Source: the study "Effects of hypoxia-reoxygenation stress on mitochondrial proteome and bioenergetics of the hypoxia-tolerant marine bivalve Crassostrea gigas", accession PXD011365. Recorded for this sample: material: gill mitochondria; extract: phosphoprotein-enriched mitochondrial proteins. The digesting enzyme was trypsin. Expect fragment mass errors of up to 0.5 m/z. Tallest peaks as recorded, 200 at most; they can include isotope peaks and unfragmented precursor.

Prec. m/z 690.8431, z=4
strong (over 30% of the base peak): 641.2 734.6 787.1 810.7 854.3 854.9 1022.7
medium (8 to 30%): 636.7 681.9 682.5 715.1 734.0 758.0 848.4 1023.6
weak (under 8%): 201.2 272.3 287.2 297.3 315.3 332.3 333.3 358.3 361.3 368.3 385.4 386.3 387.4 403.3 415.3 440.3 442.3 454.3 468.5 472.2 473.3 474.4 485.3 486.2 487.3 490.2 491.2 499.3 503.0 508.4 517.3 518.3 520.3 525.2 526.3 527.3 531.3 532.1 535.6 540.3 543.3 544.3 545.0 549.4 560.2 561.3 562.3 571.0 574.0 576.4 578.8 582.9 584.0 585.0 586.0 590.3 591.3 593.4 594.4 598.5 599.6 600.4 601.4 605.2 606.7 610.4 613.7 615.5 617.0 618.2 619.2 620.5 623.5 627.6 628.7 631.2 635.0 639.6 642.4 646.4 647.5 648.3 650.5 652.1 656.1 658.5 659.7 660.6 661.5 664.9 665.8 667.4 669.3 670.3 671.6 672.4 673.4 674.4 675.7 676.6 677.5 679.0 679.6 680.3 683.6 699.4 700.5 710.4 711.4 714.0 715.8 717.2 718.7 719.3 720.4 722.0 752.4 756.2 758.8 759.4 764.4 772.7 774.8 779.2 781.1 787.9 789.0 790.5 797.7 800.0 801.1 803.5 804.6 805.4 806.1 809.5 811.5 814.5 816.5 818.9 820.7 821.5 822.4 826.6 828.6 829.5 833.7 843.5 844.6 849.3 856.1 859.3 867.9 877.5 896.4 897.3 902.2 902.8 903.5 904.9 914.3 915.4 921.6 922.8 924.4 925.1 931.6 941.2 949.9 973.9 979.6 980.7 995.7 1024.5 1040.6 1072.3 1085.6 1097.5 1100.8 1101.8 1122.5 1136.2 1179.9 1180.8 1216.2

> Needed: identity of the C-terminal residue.
The residue is lysine (K).

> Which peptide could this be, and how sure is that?
1) SIMASAGVPVIEGYHGEDQSNETLKK, 98%

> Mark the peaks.
332.3 b3, 543.3 b6-H2O, 544.3 b6-H2O isotope, 561.3 b6, 715.1 y19+++, 734.0 y20+++, 758.0 y21+++, 787.1 y22+++, 810.7 y23+++, 848.4 y24-H2O+++ or y24-NH3+++, 854.3 y24+++, 1022.7 y18++, 1100.8 y20++, 1179.9 y22++